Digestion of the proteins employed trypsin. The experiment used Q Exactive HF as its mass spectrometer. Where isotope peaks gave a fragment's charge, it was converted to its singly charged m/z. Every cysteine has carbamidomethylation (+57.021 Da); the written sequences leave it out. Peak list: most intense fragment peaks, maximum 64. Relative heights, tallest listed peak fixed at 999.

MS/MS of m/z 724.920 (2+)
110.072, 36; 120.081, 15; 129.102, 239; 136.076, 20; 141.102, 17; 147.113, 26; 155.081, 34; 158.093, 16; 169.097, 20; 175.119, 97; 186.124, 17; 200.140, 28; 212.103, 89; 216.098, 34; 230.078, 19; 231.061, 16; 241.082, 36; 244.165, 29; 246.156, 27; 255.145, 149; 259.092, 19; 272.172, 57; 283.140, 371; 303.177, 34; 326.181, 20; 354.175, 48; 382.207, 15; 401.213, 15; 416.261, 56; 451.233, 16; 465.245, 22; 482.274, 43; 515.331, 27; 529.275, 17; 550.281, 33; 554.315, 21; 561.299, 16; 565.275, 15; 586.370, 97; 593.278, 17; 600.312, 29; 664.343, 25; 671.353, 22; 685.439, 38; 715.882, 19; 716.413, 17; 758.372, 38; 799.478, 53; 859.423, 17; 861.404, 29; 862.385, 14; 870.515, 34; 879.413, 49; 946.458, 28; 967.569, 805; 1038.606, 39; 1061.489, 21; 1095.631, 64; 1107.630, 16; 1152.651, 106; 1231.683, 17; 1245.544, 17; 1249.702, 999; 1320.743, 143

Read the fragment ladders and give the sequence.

Since the precursor at m/z 724.920 has charge 2+, its neutral mass is 1447.825 Da.

Beginning at water plus a proton (19.018), read the y ions from the C-terminus:
y1 175.119: +156.101 = R
y2 246.156: +71.037 = A
y4 416.261: +170.105 = a gap that fits A + V, or G + L/I (order open)
y5 515.331: +99.070 = V
y6 586.370: +71.039 = A
y7 685.439: +99.069 = V
y8 799.478: +114.039 = N
y9 870.515: +71.037 = A
y10 967.569: +97.054 = P
y11 1038.606: +71.037 = A
y12 1095.631: +57.025 = G
y13 1152.651: +57.020 = G
y14 1249.702: +97.051 = P
y15 1320.743: +71.041 = A
The whole peptide (MH+) lies 128.09 above the last y ion, matching K

b series, N-terminal residue first, counted from a proton (1.007):
b2 200.140: +199.133 = a gap that fits A + K (order open)
b ion 482.274: +282.134 = a gap of unknown composition

So far the sequence reads KAPGGAPANVAV[170.105]AR, with masses in place of the unread parts.

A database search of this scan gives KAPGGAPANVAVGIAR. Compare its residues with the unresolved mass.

Gap 170.105 -> GI (170.106)
Peptide mass: 1447.826 Da (calculated).

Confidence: 99%
Fragment ions: 141.102 (AP-CO internal) | 155.081 (PG internal) | 158.093 (y1-NH3+) | 169.097 (AP internal) | 175.119 (y1+) | 200.140 (b2+) | 212.103 (PGG internal) | 246.156 (y2+) | 283.140 (PAN internal) | 354.175 (APAN internal) | 382.207 (PANV internal) | 416.261 (y4+) | 451.233 (PGGAPA internal) | 465.245 (b6-NH3+) | 482.274 (b6+) | 515.331 (y5+) | 586.370 (y6+) | 685.439 (y7+) | 716.413 (precursor-NH3++) | 799.478 (y8+) | 870.515 (y9+) | 967.569 (y10+) | 1038.606 (y11+) | 1095.631 (y12+) | 1152.651 (y13+) | 1249.702 (y14+) | 1320.743 (y15+)